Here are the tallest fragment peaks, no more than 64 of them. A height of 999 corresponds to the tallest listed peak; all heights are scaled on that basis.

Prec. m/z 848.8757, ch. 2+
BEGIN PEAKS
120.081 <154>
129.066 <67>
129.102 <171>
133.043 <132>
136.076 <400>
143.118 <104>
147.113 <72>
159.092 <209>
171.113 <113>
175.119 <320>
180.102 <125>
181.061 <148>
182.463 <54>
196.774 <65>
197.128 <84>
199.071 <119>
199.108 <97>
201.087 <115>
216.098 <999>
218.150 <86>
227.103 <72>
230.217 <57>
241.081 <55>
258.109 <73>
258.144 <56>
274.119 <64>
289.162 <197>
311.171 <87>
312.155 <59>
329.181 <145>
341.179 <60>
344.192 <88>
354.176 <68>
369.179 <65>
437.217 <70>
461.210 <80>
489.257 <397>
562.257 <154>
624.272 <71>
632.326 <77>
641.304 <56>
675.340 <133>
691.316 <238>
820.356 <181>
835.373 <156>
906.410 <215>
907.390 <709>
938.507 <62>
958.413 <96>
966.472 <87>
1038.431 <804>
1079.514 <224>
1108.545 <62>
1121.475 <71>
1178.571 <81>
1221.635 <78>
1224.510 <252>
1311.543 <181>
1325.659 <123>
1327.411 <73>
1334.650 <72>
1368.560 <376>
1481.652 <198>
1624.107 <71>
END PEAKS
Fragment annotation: y1 = 175.119, y3 = 489.257, y5 = 691.316, y6 = 820.356, y7 = 907.390, y8 = 1038.431, y9 = 1224.510, y10 = 1311.543, y11 = 1368.560, y12 = 1481.652, b2 = 216.098, b3 = 329.181, b2-NH3 = 199.071, b3-H2O = 311.171, b3-NH3 = 312.155, b4-NH3 = 369.179, b6-H2O = 641.304, int(LG-CO) = 143.118, int(LG) = 171.113, int(LGS) = 258.144, int(SW) = 274.119, immonium W = 159.092
Proposed peptide: SQLGSWMSESDWQR
Match probability: 0.99
Elemental formula: C72H105N21O25S; Monoisotopic mass: 1695.7311 Da; Precursor error: +3.4 ppm; Explained intensity: 56%; Backbone bonds with an ion: 10 of 13; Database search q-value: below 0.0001; From protein: phosphoenolpyruvate carboxykinase (GTP) (pck2, A0A8C4DW15); Position in protein: 140-153; Protein's organism: Dicentrarchus labrax; Precursor neutral mass: 1695.737 Da; Residues the ladder does not order: S1-Q2, S10-D11, W12-Q13

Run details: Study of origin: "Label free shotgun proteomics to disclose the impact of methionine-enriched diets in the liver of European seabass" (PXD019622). The sample was sourced from Dicentrarchus labrax. Experimental condition: material: liver; time: 85 days of feeding. Digestion was done with trypsin. Data were collected on Q Exactive.